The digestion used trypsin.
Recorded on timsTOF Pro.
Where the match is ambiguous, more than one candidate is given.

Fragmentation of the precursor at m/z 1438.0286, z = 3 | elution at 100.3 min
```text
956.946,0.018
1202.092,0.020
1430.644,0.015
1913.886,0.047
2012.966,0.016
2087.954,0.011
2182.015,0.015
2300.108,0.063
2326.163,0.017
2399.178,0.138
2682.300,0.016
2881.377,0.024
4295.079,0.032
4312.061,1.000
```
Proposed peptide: ATGSSLDQELQLDHSSM(+15.99)GLTIVVPWSLPEDLLEDMSEPR
Posterior probability: 60%
Close rivals: something else (40%)
Observed mass: 4311.064 Da
Peaks accounted for: y12 at 1430.64; y16 at 1913.89; y17 at 2012.97; y20 at 2326.16; b20 at 2087.95; b22 at 2300.11; b23 at 2399.18; b25 at 2682.30; parent at 4312.06